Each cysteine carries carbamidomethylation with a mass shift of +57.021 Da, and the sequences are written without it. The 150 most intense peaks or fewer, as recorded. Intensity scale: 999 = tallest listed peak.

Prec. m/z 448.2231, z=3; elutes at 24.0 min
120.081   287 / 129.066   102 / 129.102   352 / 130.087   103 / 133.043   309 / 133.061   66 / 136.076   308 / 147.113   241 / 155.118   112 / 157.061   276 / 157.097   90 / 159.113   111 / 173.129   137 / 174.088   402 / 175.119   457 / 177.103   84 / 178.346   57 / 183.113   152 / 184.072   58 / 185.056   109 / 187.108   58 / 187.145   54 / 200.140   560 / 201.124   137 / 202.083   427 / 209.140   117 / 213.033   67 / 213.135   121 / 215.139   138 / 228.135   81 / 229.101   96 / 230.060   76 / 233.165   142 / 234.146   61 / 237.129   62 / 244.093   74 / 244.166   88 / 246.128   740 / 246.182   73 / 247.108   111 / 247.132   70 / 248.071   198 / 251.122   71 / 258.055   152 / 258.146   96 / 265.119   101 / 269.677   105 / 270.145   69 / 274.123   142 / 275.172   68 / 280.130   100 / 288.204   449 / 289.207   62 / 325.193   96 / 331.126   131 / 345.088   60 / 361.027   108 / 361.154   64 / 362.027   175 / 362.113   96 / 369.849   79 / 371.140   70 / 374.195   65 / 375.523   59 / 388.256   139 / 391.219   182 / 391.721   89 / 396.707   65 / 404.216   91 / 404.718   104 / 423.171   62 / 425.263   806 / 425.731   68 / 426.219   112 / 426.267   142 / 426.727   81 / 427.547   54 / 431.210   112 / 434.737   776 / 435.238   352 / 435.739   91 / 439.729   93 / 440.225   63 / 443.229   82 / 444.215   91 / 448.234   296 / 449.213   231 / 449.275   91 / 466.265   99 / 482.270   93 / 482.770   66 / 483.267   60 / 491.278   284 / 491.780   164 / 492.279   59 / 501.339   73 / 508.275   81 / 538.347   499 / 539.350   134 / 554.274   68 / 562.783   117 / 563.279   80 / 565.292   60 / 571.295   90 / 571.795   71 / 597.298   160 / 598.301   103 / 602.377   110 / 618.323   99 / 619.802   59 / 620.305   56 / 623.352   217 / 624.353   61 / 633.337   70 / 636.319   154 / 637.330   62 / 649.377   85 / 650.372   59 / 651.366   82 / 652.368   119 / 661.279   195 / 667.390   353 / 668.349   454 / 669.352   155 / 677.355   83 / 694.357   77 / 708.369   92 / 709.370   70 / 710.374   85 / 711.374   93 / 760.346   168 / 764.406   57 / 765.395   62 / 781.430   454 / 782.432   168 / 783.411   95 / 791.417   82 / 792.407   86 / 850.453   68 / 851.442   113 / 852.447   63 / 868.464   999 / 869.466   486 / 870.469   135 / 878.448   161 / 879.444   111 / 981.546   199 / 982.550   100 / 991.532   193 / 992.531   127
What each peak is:
133.043 immonium C(cam)
173.129 int(LS-CO)
174.088 a2+
175.119 y1+
183.113 int(LS-H2O)
184.072 b2-H2O+
185.056 b2-NH3+
201.124 int(LS)
202.083 b2+
213.135 y3++
230.060 int(SC-H2O)
244.093 int(NE)
246.128 int(CL-CO)
247.132 int(CL-CO) M+1
248.071 int(SC)
269.677 y4++
274.123 int(CL)
288.204 y2+
289.207 y2+ M+1
325.193 y5-H2O++
331.126 int(SNE)
345.088 b3-NH3+
361.154 int(SCL)
362.113 b3+
391.219 y6++
391.721 y6++ M+1
425.263 y3+
425.731 y7-H2O++
426.219 y7-NH3++
426.267 y3+ M+1
434.737 y7++
435.238 y7++ M+1
435.739 y7++ M+2
482.270 y8-H2O++
482.770 y8-H2O++ M+1
483.267 y8-H2O++ M+2
491.278 y8++
491.780 y8++ M+1
492.279 y8++ M+2
538.347 y4+
539.350 y4+ M+1
562.783 y9-NH3++
563.279 y9-NH3++ M+1
571.295 y9++
571.795 y9++ M+1
649.377 y5-H2O+
667.390 y5+
764.406 y6-NH3+
781.430 y6+
782.432 y6+ M+1
850.453 y7-H2O+
851.442 y7-NH3+
852.447 y7-NH3+ M+1
868.464 y7+
869.466 y7+ M+1
870.469 y7+ M+2
981.546 y8+
982.550 y8+ M+1
Match: NSCLSNELHLR
Match confidence: 99%
Elemental formula: C54H91N19O19S
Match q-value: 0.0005
Source protein: ATP synthase subunit b, chloroplastic (atpF, P56759)
Position in protein: 157-167
Organism: Arabidopsis thaliana
Peptide ends: one end was not made by the enzyme
Order not shown by the fragments: N1-S2

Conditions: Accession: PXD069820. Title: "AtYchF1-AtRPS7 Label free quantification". The sample derives from Arabidopsis thaliana. The sample: material: whole seedlings; time: 11 days old. Peptides were generated by digestion with trypsin. Note that the data were acquired on Orbitrap Fusion Lumos with HCD fragmentation.